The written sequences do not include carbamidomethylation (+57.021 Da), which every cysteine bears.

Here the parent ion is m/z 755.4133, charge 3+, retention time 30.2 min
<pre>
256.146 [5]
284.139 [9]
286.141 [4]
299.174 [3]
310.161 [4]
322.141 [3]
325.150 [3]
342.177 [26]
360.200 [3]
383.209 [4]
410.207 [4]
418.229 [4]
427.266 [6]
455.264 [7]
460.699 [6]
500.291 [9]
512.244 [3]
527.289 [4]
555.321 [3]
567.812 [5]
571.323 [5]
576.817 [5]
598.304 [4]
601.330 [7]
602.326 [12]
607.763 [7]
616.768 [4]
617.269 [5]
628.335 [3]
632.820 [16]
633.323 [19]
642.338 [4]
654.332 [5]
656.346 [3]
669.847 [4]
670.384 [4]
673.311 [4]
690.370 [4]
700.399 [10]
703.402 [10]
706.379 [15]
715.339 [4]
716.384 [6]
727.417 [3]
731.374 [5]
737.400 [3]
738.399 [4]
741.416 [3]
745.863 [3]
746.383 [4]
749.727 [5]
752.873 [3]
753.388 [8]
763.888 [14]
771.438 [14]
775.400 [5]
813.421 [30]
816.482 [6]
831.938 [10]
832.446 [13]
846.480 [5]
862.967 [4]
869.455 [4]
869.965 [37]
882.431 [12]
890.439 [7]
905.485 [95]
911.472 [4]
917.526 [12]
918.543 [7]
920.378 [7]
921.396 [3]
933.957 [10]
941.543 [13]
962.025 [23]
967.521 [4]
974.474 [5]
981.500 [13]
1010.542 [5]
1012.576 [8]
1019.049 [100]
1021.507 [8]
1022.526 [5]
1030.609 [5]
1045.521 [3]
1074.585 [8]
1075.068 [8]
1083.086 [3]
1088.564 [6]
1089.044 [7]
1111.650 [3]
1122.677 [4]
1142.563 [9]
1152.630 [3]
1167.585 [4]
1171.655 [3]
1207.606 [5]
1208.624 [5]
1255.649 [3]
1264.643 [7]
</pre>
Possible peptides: {"VQNIALVDRLPAGWEIENAR": "99%"}
Formula: C100H162N30O30
Matched intensity: 50%
Neutral mass: 2263.218 Da
Order not shown by the fragments: G13-W14, I16-E17, N18-R20
Peak annotations: 360.200 = y3 | 602.326 = y5 | 731.374 = y6 | 974.474 = y8 | 1045.521 = y9 | 1142.563 = y10 | 1255.649 = y11 | 628.335 = y11^2+ | 706.379 = y12^2+ | 763.888 = y13^2+ | 813.421 = y14^2+ | 869.965 = y15^2+ | 905.485 = y16^2+ | 962.025 = y17^2+ | 1019.049 = y18^2+ | 1083.086 = y19^2+ | 342.177 = b3 | 455.264 = b4 | 1122.677 = b10 | 831.938 = b15^2+ | 1010.542 = y18-NH3^2+ | 325.150 = b3-NH3 | 427.266 = a4 | 749.727 = precursor-NH3^3+ | 299.174 = internal-NIA | 832.446 = b15^2+ isotope
Apparently also in the isolation window: VEGDVKLPQSVVAGIAVTPLDR (3+), giving 286.141 = b3 | 601.330 = y5 | 700.399 = y6 | 741.416 = b7 | 771.438 = y7 | 941.543 = y9 | 1012.576 = y10 | 1111.650 = y11 | 1152.630 = b11

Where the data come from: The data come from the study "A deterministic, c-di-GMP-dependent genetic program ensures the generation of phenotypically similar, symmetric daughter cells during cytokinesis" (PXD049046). This sample is of Myxococcus xanthus origin. Sample conditions: material: cells; treatment: biotin 100 µM and cephalexin 35 µg/ml; time: 4 h; medium: 1% CTT liquid medium; extract: streptavidin enrichment of biotinylated proteins, on-bead tryptic digest. Proteolytic enzyme: trypsin. Instrument = Orbitrap Exploris 480; fragmentation = HCD.